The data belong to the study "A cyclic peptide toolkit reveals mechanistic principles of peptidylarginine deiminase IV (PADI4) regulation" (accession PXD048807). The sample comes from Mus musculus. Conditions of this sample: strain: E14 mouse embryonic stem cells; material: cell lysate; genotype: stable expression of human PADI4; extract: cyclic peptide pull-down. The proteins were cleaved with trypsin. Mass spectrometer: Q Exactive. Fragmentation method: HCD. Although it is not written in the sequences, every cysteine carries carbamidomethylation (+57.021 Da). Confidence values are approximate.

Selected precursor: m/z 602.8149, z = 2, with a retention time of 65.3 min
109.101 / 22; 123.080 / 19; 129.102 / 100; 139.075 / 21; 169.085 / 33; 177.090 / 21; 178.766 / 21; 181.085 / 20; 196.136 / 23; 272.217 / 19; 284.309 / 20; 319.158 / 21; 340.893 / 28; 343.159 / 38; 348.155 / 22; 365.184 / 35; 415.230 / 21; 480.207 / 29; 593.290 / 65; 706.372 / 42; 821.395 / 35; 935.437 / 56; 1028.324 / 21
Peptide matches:
1. GVINDILDW(+31.99)K, probability 0.90
Mods: dioxidation on W9; Molecular formula: C54H85N13O18; Protein match: Acetyl-CoA carboxylase 1 (Acaca, Q5SWU9); Observed mass: 1203.615 Da; Residues the ladder does not order: G1-I3, W9-K10
Marked peaks: 129.102: a2, 593.290: y4, 935.437: y7, 706.372: y5, 343.159: IND internal, 821.395: y6, 365.184: y2, 480.207: y3, 348.155: y2-NH3